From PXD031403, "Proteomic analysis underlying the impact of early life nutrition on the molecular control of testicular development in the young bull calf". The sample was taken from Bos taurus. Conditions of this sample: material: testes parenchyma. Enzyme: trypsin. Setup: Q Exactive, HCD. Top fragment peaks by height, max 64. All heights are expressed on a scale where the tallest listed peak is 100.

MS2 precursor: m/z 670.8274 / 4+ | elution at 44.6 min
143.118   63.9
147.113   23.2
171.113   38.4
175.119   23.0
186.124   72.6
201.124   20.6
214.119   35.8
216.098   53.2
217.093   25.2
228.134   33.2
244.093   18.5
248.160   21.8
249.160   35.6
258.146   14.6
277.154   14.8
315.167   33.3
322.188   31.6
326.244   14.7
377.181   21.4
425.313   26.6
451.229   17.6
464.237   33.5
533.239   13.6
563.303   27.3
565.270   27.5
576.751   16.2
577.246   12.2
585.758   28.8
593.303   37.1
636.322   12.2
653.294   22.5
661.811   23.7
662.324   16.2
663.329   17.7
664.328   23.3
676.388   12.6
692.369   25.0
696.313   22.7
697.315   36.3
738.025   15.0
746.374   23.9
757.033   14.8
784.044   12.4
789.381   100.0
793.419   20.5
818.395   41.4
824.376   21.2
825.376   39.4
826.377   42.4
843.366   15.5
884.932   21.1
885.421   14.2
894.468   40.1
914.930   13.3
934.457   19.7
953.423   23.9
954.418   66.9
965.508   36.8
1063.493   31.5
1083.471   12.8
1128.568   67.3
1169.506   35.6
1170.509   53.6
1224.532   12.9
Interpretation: GGLSPGPSAKPEHLQESN[+0.9840]GC[+57.0215]LVSETK
Assignment confidence: 0.70
Not ruled out: GGLSPGPSAKPEHLQ[+0.9840]ESNGC[+57.0215]LVSETK (prob. 0.05); anything else (prob. 0.25)
The peaks do not settle the modification site.
Fragment matches for the first candidate: [(147.113, "y1"), (248.160, "y2"), (464.237, "y4"), (563.303, "y5"), (676.388, "y6"), (1224.532, "y11"), (914.930, "y16^2"), (738.025, "y20^3"), (757.033, "y21^3"), (789.381, "y22^3"), (818.395, "y23^3"), (228.134, "b3"), (315.167, "b4"), (451.229, "b6-H2O"), (885.421, "b18-H2O^2"), (258.146, "int GLS")]